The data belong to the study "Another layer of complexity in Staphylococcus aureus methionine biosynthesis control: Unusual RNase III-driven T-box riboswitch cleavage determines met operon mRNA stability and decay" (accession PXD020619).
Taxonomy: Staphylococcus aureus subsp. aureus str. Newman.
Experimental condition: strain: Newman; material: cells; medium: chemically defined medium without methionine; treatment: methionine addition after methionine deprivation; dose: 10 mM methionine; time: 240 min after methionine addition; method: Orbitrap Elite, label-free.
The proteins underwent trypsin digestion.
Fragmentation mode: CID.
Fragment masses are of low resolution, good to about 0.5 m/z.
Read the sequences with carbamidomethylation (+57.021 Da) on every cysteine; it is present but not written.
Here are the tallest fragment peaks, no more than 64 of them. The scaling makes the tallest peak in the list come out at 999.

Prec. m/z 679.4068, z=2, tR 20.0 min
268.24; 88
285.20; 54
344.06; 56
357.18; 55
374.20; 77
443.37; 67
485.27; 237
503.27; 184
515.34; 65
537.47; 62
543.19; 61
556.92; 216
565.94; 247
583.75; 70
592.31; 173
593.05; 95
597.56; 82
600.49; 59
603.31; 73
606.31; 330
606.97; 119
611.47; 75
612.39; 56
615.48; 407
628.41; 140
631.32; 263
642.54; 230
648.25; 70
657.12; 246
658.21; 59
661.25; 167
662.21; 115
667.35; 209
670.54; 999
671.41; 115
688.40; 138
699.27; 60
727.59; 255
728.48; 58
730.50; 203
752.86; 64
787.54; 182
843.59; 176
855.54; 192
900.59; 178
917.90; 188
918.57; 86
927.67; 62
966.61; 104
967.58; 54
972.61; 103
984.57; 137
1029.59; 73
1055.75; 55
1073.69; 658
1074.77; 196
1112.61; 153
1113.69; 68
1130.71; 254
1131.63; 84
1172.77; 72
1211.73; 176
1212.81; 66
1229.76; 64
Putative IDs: not identified
Observed mass: 1356.799 Da